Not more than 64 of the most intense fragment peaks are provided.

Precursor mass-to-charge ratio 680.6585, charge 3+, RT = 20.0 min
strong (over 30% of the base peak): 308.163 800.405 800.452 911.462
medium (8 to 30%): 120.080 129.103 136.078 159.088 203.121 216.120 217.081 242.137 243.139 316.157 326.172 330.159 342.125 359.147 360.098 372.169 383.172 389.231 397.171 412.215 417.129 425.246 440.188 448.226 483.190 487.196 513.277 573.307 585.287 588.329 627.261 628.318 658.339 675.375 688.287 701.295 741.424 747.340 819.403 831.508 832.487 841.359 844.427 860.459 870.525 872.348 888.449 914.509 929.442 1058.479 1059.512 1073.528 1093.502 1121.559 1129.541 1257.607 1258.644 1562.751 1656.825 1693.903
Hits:
1. (-17.03)-QTIVDGWQAEEPDNWLR, 0.99
Mods: cyclisation to pyroglutamate on the N-terminus; Chemical formula: C91H130N24O30; Calculated monoisotopic mass: 2038.9385 Da; Bonds covered: 8 of 16
Peaks accounted for: 588.33 -> y4, 800.41 -> y6, 929.44 -> y7, 1058.48 -> y8, 1129.54 -> y9, 1257.61 -> y10, 326.17 -> b3, 425.25 -> b4, 308.16 -> b3-H2O, 1093.50 -> b10-H2O, 372.17 -> int. GWQ, 487.20 -> int. DGWQ

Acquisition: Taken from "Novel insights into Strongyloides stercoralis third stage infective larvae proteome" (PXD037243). The sample analysed here came from Strongyloides stercoralis. Experimental condition: material: infective third-stage larvae (iL3); time: 3 days agar plate culture; extract: RapiGest SF in TEAB lysate, tryptic digest. enzyme=trypsin. The measurements were made on TripleTOF 5600.